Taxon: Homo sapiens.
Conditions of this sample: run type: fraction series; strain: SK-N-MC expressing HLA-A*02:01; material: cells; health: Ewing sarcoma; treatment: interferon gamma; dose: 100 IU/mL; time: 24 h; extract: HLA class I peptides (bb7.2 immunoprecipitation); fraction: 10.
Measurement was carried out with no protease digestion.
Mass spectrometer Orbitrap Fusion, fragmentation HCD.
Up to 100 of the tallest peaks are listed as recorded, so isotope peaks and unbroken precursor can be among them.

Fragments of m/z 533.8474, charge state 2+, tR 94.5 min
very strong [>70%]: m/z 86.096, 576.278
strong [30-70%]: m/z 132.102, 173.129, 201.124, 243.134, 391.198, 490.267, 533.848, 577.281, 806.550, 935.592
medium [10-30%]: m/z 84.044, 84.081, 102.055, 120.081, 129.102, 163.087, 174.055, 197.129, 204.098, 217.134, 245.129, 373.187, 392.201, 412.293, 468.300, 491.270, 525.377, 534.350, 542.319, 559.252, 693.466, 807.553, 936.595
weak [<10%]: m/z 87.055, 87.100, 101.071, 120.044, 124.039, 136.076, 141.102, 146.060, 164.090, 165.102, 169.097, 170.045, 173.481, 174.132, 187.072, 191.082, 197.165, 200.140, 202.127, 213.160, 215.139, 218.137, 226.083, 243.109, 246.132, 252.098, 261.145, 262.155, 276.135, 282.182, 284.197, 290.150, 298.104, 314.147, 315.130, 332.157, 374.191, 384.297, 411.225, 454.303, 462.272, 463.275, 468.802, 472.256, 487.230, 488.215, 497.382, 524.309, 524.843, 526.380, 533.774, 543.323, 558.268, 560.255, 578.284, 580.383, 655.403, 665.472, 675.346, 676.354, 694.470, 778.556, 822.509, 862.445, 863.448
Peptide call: KLGILPALEI
How sure: 99%
Modified residues: none
Elemental formula: C51H91N11O13
Bonds covered: 5 of 9
From protein: Serine/threonine-protein phosphatase 4 regulatory subunit 3B (PPP4R3B, Q5MIZ7)
Protein positions: 361-370
Precursor neutral mass: 1065.680 Da
Residues the ladder does not order: K1-I4, P6-A7
Peak assignments: 132.10 [y1], 261.15 [y2], 542.32 [y5], 655.40 [y6], 412.29 [b4], 525.38 [b5], 693.47 [b7], 806.55 [b8], 935.59 [b9], 468.30 [b9²⁺], 243.13 [y2-H2O], 524.31 [y5-H2O], 282.18 [b3-NH3], 384.30 [a4], 497.38 [a5], 665.47 [a7], 778.56 [a8], 524.84 [precursor-H2O²⁺], 533.85 [precursor²⁺], 284.20 [int(LGI)], 411.23 [int(PALE)], 84.04 [imm(E-H2O)], 84.08 [imm(K-NH3)], 86.10 [imm(L/I)], 102.06 [imm(E)], 87.10 [imm(L/I)+i], 468.80 [b9²⁺+i], 526.38 [b5+i], 534.35 [precursor²⁺+i], 543.32 [y5+i], 694.47 [b7+i], 807.55 [b8+i], 936.60 [b9+i]